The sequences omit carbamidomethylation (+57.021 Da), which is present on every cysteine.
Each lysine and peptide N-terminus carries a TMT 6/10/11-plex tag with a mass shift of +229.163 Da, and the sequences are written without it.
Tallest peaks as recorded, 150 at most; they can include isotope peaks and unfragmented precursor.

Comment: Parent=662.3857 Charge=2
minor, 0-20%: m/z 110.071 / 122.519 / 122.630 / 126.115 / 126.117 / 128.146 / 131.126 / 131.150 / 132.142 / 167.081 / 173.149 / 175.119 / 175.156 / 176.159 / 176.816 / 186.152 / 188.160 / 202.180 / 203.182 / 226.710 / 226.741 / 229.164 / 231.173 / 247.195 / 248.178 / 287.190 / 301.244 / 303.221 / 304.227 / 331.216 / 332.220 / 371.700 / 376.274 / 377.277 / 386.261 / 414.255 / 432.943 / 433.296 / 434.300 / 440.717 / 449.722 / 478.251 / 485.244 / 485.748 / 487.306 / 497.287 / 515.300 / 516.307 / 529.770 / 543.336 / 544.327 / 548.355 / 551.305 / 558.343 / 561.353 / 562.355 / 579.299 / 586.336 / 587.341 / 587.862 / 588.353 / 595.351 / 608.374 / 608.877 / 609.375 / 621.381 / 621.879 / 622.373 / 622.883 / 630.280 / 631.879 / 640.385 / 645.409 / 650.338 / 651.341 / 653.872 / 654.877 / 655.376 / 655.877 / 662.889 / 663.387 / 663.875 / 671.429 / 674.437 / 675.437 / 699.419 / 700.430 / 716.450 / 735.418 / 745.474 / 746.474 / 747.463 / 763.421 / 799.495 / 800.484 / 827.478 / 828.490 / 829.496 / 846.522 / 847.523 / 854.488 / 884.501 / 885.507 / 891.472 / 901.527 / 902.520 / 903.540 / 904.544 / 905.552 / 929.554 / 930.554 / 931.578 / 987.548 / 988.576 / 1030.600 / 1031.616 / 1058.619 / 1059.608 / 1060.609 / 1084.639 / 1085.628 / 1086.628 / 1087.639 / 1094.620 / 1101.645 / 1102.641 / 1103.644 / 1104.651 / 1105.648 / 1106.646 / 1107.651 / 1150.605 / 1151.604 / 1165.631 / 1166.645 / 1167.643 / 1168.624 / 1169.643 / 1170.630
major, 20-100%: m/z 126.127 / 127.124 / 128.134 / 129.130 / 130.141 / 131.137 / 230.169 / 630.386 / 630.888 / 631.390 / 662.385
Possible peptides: {"TM(ox)TALQGK": "99%"}
Modifications: oxidation on M2
Calculated mass: 1322.7634 Da
Matched intensity: 73%
Backbone bonds with an ion: 7 of 7
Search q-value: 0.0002
Protein match: T-complex protein 1 subunit gamma (CCT3, Q84WV1)
Taxon: Arabidopsis thaliana
Precursor neutral mass: 1322.757 Da
Fragment ions: reporter = 126.117 | reporter = 126.127 | reporter = 127.124 | reporter = 128.134 | reporter = 129.130 | reporter = 130.141 | reporter = 131.137 | reporter = 131.150 | reporter isotope = 132.142 | tag ion = 230.169 | tag ion isotope = 231.173 | a1 = 303.221 | a1 isotope = 304.227 | b1 = 331.216 | b1 isotope = 332.220 | y1 = 376.274 | y1 isotope = 377.277 | b2-CH4SO = 414.255 | y2 = 433.296 | y2 isotope = 434.300 | b2 = 478.251 | y7++ = 497.287 | b3-CH4SO = 515.300 | b3-CH4SO isotope = 516.307 | y3-H2O = 543.336 | y3-NH3 = 544.327 | a3 = 551.305 | y3 = 561.353 | y3 isotope = 562.355 | b3 = 579.299 | b4-CH4SO = 586.336 | b4-CH4SO isotope = 587.341 | parent-CH4SO++ = 630.386 | parent-CH4SO++ isotope = 630.888 | parent-CH4SO++ 2nd isotope = 631.390 | b4 = 650.338 | b4 isotope = 651.341 | parent-NH3++ = 653.872 | parent++ = 662.385 | parent++ isotope = 662.889 | parent++ 2nd isotope = 663.387 | y4 = 674.437 | y4 isotope = 675.437 | b5-CH4SO = 699.419 | b5-CH4SO isotope = 700.430 | a5 = 735.418 | y5 = 745.474 | y5 isotope = 746.474 | b5 = 763.421 | b6-CH4SO = 827.478 | b6-CH4SO isotope = 828.490 | b6-CH4SO 2nd isotope = 829.496 | y6 = 846.522 | y6 isotope = 847.523 | b7-CH4SO = 884.501 | b6 = 891.472 | y7-CH4SO = 929.554 | y7-CH4SO isotope = 930.554

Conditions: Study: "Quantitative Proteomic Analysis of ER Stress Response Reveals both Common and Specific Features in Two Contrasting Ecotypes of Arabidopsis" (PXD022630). Species of origin: Arabidopsis thaliana. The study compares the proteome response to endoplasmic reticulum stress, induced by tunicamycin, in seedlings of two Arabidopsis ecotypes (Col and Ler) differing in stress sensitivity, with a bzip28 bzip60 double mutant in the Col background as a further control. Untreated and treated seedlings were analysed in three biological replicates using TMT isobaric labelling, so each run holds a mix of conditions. The sample: material: whole seedlings. Proteins were cut into peptides with trypsin. The fragmentation method was HCD, and the measurements were made on Q Exactive.